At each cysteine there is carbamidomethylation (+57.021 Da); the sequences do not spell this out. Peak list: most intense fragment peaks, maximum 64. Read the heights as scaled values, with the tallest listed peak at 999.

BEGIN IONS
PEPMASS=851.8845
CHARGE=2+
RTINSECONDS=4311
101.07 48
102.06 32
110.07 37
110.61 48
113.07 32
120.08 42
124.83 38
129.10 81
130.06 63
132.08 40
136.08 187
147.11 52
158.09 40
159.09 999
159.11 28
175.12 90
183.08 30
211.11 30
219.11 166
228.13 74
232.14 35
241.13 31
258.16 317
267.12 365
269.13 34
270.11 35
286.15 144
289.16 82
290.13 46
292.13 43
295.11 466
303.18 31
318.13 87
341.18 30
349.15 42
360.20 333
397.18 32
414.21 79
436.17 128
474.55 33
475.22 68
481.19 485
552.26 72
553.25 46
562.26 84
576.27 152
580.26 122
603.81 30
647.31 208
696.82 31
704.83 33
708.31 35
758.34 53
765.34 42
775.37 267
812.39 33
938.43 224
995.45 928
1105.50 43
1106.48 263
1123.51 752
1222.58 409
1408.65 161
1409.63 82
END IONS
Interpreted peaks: 159.09 (imm(W)), 995.45 (y10), 1123.51 (y11), 481.19 (b3), 295.11 (b2), 1222.58 (y12), 267.12 (a2), 360.20 (y4), 258.16 (WV-CO internal), 775.37 (y8), 1106.48 (y11-NH3), 938.43 (y9), 647.31 (y7), 136.08 (imm(Y)), 1408.65 (y13), 576.27 (y6), 286.15 (WV internal), 580.26 (b4), 175.12 (y1), 318.13 (MW internal), 562.26 (y11(2+)), 289.16 (y3), 414.21 (WVQ internal), 228.13 (VQ internal), 552.26 (a4), 475.22 (y5), 758.34 (y8-NH3), 101.07 (imm(Q)), 290.13 (MW-CO internal), 553.25 (y11-H2O(2+)), 1105.50 (y11-H2O), 292.13 (YQ internal), 765.34 (b6), 349.15 (QGY internal), 158.09 (y1-NH3), 232.14 (y2), 708.31 (b5), 704.83 (y13(2+))
Best candidate: YMWVQGYQATDAGGR, probability 0.99
Calculated mass: 1701.7569 Da; Precursor error: -1.5 ppm; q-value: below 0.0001; From protein: F-box domain-containing protein (AXG93_638s1020, A0A176W505); Location: 566-580; Protein's organism: Marchantia polymorpha; Precursor neutral mass: 1701.754 Da

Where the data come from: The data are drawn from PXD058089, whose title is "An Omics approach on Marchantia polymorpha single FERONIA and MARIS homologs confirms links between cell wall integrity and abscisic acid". The analysed material came from Marchantia polymorpha. The sample: run type: fraction series; material: thallus with rhizoids; pooled conditions: Tak-1, Tak-2, Mpfer-1, Mpmri-1; extract: strong cation exchange fractionation; fraction: SCX fraction 8. Digestion of the proteins employed trypsin. Mass spectrometer Q Exactive Plus, fragmentation HCD.